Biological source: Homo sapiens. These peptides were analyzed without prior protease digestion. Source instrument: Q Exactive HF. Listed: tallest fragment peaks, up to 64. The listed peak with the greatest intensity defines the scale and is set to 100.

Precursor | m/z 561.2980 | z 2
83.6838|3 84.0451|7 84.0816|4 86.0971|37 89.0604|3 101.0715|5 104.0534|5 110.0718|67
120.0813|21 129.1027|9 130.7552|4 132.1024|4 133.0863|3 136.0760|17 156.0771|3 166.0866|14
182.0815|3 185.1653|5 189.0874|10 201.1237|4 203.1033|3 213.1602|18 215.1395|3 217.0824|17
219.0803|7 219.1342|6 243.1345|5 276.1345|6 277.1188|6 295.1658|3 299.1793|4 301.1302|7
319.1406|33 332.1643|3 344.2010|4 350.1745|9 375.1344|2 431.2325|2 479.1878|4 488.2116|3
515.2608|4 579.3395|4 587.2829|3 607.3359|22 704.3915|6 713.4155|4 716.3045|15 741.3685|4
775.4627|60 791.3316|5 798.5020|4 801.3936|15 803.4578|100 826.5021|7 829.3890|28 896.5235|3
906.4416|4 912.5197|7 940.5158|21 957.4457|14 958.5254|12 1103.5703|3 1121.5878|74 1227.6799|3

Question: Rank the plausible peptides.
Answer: RVFGFPVHY (prob. 98%)

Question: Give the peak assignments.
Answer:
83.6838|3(unknown) 84.0451|7(unknown) 84.0816|4(unknown) 86.0971|37(unknown) 89.0604|3(unknown) 101.0715|5(unknown) 104.0534|5(unknown) 110.0718|67(Imm-H)
120.0813|21(Imm-F) 129.1027|9(unknown) 130.7552|4(unknown) 132.1024|4(unknown) 133.0863|3(unknown) 136.0760|17(Imm-Y) 156.0771|3(unknown) 166.0866|14(unknown)
182.0815|3(y1) 185.1653|5(unknown) 189.0874|10(unknown) 201.1237|4(unknown) 203.1033|3(unknown) 213.1602|18(unknown) 215.1395|3(unknown) 217.0824|17(unknown)
219.0803|7(unknown) 219.1342|6(unknown) 243.1345|5(unknown) 276.1345|6(unknown) 277.1188|6(unknown) 295.1658|3(b5-H2O++) 299.1793|4(unknown) 301.1302|7(y2-H2O)
319.1406|33(y2) 332.1643|3(unknown) 344.2010|4(unknown) 350.1745|9(unknown) 375.1344|2(unknown) 431.2325|2(unknown) 479.1878|4(unknown) 488.2116|3(unknown)
515.2608|4(y4) 579.3395|4(a5) 587.2829|3(unknown) 607.3359|22(b5) 704.3915|6(b6) 713.4155|4(unknown) 716.3045|15(unknown) 741.3685|4(unknown)
775.4627|60(a7) 791.3316|5(unknown) 798.5020|4(unknown) 801.3936|15(unknown) 803.4578|100(b7) 826.5021|7(unknown) 829.3890|28(unknown) 896.5235|3(unknown)
906.4416|4(unknown) 912.5197|7(a8) 940.5158|21(b8) 957.4457|14(unknown) 958.5254|12(unknown) 1103.5703|3(unknown) 1121.5878|74(parent) 1227.6799|3(unknown)
Looks chimeric with: SEDRPMLQF [z=2] - y1 166.0866, b2 217.0824, b4 488.2116, b6 716.3045, b7 829.3890, b8 957.4457